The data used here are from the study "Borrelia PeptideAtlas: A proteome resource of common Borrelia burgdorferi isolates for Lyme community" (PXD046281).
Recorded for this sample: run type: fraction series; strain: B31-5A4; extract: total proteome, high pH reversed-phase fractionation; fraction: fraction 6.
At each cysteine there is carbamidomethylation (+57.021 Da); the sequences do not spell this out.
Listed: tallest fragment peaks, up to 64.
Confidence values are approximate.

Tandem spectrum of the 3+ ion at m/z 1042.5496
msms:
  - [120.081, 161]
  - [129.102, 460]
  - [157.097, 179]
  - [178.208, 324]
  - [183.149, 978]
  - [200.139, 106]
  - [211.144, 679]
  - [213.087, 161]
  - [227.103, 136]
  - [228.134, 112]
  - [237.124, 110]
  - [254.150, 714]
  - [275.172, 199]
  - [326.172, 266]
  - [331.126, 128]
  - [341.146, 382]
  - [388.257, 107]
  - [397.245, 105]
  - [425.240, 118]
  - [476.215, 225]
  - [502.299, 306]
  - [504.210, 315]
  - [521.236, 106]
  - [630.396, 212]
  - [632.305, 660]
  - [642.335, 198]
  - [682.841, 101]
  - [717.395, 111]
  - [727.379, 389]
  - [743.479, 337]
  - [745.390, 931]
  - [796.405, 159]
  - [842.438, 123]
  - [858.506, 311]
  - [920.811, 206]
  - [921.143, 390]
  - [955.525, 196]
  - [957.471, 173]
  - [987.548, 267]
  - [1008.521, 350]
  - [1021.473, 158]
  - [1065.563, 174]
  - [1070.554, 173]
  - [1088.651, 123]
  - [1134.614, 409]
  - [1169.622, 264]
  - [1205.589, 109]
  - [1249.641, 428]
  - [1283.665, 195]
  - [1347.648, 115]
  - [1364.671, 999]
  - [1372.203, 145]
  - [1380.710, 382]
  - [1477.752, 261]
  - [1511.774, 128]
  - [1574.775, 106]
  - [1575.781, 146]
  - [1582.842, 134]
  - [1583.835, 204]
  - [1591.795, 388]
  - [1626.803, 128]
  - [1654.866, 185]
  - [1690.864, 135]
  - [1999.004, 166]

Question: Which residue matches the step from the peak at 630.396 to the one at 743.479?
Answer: Subtraction gives 113.083, which matches the residue mass of leucine or isoleucine (L/I) (113.084).

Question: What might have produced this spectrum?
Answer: (ac)-IPIPENYKIPDLVNIDDFEDLKNLGAK [firm]

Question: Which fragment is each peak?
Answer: 120.081 (immonium F), 129.102 (y1-H2O), 200.139 (y2-H2O), 275.172 (y3), 326.172 (int. IPD), 341.146 (int. PEN), 388.257 (y4), 425.240 (int. PDLV), 502.299 (y5), 504.210 (int. PENY), 630.396 (y6), 632.305 (int. PENYK), 682.841 (y12 2+), 743.479 (y7), 745.390 (int. PENYKI), 796.405 (y14 2+), 858.506 (y8), 920.811 (y24 3+), 921.143 (y24 3+ isotope), 987.548 (y9), 1008.521 (y18 2+), 1134.614 (y10), 1249.641 (y11), 1347.648 (y12-NH3), 1364.671 (y12), 1372.203 (y24-NH3 2+), 1380.710 (y24 2+), 1477.752 (y13), 1574.775 (y14-NH3), 1575.781 (y14-NH3 isotope), 1591.795 (y14), 1690.864 (y15), 1999.004 (y18-NH3)